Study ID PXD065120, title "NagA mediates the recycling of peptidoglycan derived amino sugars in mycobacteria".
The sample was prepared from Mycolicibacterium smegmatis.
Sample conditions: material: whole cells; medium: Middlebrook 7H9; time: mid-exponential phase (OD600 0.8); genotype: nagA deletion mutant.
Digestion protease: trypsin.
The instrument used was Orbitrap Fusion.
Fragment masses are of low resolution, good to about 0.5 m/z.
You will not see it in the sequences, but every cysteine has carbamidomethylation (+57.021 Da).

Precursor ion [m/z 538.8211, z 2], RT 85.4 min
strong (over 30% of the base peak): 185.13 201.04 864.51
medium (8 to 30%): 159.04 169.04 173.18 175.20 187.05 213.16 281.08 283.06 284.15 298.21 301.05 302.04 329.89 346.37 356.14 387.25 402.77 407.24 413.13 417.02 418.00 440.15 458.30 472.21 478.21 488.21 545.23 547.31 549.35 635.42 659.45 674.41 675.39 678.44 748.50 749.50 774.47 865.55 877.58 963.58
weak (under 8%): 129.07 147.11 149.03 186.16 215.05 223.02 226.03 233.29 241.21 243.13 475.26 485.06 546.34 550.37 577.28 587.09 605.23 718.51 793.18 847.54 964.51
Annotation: y1 (147.11); y3 (407.24); y4 (478.21); y5 (549.35); y7 (749.50); y8 (864.51); y9 (963.58); b2 (213.16); y1-H2O (129.07); y2-NH3 (243.13); y8-NH3 (847.54); a2 (185.13); a4 (387.25); y5 13C (550.37); y8 13C (865.55); y9 13C (964.51)
Best candidate: IVDSIAAFLK - confident
Elemental formula: C51H85N11O14
Intensity explained: 37%
Bond coverage: 7 of 9
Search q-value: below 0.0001
Protein match: Coenzyme A biosynthesis bifunctional protein CoaBC (coaBC, A0QWT2)
Position in protein: 401-410
Taxon: Mycolicibacterium smegmatis
Precursor neutral mass: 1075.628 Da
Order taken from the database: S4-I5, F8-L9